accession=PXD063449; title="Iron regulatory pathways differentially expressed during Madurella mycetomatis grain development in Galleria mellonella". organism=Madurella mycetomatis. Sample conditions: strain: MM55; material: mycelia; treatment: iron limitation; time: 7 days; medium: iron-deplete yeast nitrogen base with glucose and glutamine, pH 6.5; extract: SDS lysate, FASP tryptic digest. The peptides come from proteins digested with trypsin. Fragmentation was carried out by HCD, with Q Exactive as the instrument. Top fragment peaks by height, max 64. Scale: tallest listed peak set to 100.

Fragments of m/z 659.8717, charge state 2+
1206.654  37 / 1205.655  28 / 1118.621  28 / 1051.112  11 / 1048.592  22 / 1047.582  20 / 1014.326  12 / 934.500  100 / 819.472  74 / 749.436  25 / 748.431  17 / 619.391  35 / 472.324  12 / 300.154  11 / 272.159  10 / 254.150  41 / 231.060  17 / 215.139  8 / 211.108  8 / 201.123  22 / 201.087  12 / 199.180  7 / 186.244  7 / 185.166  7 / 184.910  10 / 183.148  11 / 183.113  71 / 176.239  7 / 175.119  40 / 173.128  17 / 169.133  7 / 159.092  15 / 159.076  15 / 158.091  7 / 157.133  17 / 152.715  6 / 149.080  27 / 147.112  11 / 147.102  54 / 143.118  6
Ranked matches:
1. ISALDAEFALIR	0.99
Modified residues: none
Molecular formula: C60H99N15O18
Calculated monoisotopic mass: 1317.7293 Da
Precursor mass error: -0.3 ppm
Matched intensity: 69%
Bond coverage: 9 of 11
From protein: SET domain-containing protein 8 (MMYC01_206209, A0A175VVT4)
Protein's organism: Madurella mycetomatis
Precursor neutral mass: 1317.729 Da
Peak labels: 158.091 -> y1-17, 159.076 -> internal SA, 173.128 -> a2, 175.119 -> y1, 183.113 -> b2-18, 201.087 -> internal AE, 201.123 -> b2, 254.150 -> b3-18, 272.159 -> b3, 300.154 -> internal ALD, 472.324 -> y4, 619.391 -> y5, 748.431 -> y6, 819.472 -> y7, 934.500 -> y8, 1047.582 -> y9, 1048.592 -> y9 M+1, 1118.621 -> y10, 1205.655 -> y11, 1206.654 -> y11 M+1